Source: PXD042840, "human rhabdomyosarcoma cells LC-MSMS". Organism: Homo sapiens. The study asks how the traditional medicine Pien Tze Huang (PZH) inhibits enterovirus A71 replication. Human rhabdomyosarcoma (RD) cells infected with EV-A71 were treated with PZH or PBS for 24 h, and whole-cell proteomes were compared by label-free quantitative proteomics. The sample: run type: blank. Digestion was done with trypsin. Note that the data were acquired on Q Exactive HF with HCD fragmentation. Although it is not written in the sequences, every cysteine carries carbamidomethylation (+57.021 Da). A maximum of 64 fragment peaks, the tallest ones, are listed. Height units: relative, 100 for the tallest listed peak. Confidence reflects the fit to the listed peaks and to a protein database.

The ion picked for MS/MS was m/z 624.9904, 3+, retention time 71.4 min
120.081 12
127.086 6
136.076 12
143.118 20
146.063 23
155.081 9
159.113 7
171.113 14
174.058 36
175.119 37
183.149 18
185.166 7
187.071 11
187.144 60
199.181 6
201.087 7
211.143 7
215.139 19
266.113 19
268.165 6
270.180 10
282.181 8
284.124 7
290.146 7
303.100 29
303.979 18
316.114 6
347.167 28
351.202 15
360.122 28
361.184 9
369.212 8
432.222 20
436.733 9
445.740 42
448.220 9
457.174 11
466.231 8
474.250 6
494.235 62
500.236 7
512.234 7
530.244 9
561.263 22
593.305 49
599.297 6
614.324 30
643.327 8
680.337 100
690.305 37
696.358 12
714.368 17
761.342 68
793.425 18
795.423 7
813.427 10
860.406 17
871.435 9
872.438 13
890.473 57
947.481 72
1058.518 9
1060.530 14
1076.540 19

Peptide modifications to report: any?
No modifications to list.

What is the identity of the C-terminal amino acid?
R, arginine.

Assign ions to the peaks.
y1	175.119
y2	290.146
y3	361.184
y4	432.222
y5	561.263
y6	690.305
y7	761.342
y8	860.406
y10	1060.530
b2	215.139
b5	530.244
b6	643.327
b7	714.368
b8	813.427
b5-H2O	512.234
b7-H2O	696.358
b8-H2O	795.423
a2	187.144
int(EDA)	316.114

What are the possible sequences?
1. TIEDAIAVLSVAEEAADR [99%]

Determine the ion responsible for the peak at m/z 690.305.
mz=690.305; ion=y6; description=the last 6 residues (EEAADR), charge 1+

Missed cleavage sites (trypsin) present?
The peptide contains none.

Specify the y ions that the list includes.
y1, y2, y3, y4, y5, y6, y7, y8 and y10.

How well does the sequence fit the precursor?
The deviation from the calculated m/z of 624.9898 is +0.9 ppm.